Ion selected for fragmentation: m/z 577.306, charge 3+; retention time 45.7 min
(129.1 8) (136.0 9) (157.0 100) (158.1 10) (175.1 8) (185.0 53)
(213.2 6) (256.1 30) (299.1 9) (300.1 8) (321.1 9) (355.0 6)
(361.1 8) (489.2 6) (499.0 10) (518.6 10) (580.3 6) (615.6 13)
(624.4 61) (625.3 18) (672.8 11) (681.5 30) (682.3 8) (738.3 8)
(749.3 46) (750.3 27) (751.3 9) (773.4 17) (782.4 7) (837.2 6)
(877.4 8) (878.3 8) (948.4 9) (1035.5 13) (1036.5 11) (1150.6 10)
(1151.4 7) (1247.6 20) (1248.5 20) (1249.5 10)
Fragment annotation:
y1	175.1
y2	361.1
y3	489.2
y5	749.3
y6	877.4
y7	948.4
y8	1035.5
y8^2	518.6
y9	1150.6
y10	1247.6
y10^2	624.4
y11^2	681.5
y12^2	738.3
y13^2	773.4
b2	185.0
b3	256.1
b6	580.3
b8	782.4
a2 or y1-H2O	157.0
y11-NH3^2 or y11-H2O^2	672.8
Y immonium	136.0
y5 M+1	750.3
y9 M+1	1151.4
Proposed sequence: AIAINPDSAQPYKWR
Certainty: 99%
Also possible: none found
Monoisotopic mass: 1728.8948 Da
Cleavages seen: 12 of 14
Precursor neutral mass: 1728.896 Da

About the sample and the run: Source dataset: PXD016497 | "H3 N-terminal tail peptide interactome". The sample originates from Xenopus laevis. The enzyme used for digestion was trypsin. Fragmentation by HCD; spectra measured on Orbitrap Fusion. MS2 resolution: low (0.5 m/z tolerance).